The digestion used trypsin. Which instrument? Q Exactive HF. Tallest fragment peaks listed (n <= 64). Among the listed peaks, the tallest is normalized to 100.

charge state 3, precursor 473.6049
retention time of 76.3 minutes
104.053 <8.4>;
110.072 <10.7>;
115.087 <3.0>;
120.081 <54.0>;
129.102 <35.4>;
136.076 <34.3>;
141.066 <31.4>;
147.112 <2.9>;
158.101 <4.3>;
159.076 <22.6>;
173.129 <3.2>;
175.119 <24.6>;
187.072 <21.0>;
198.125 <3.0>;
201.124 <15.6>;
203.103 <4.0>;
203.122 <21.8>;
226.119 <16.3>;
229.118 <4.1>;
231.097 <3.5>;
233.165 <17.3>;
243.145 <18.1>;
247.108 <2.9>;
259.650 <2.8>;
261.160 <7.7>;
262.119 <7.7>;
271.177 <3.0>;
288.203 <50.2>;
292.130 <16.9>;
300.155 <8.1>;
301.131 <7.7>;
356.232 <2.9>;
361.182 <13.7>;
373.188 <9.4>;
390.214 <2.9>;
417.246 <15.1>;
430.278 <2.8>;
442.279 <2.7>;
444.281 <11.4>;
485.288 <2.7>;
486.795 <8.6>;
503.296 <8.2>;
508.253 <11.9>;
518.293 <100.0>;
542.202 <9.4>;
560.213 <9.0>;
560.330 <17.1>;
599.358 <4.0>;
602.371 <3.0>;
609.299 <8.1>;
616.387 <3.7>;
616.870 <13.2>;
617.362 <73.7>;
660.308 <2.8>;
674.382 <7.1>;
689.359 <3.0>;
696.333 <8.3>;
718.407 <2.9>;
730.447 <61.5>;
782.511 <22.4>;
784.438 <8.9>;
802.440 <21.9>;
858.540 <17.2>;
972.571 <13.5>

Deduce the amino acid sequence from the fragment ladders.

The neutral mass is 1417.793 Da for the 3+ precursor at m/z 473.6049.

Beginning at water plus a proton (19.018), read the y ions from the C-terminus:
y1 175.119: +156.101 = R
y2 288.203: +113.084 = L/I
y3 417.246: +129.043 = E
y4 518.293: +101.047 = T
y5 617.362: +99.069 = V
y6 730.447: +113.085 = L/I
y7 858.540: +128.093 = K
Difference between MH+ and the last y ion: 560.26 = a gap that this step does not resolve

The b ions, taken from the N-terminus, build up from a proton (1.007):
b? 187.072: +186.065 = a gap that could be W, or A + D, or E + G
b? 300.155: +113.083 = L/I
b? 689.359: +389.204 = a gap that this step does not resolve
b? 802.440: +113.081 = L/I

Given the precursor mass, the b ion at 300.155 and the y ion at 858.540 break bonds that are 261.11 apart: a gap that could be F + N

Result: {186.065}L{261.11}KLVTELR, incomplete where a mass is shown. L = Leu or Ile.

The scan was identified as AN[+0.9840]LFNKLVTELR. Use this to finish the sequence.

186.065: AN[+0.9840], 186.064 by calculation
261.11: FN, 261.111 by calculation
The whole peptide comes to 1417.793 Da, against 1417.793 measured.

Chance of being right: 0.99
Peak identities:
imm F	120.081
a2	159.076
VT-CO internal	173.129
y1	175.119
b2	187.072
VT internal	201.124
TE-CO internal	203.103
N[+0.9840]L internal	229.118
TE internal	231.097
LF-CO internal	233.165
NK internal	243.145
y4 2+	259.650
LF internal	261.160
FN internal	262.119
y2-NH3	271.177
y2	288.203
b3	300.155
NKL internal	356.232
FNK internal	390.214
y3	417.246
y8 2+	486.795
LFNK internal	503.296
y4	518.293
y9 2+	560.330
y10 2+	616.870
y5	617.362
y11 2+	674.382
b6	689.359
y6	730.447
b7-H2O	784.438
b7	802.440
y7	858.540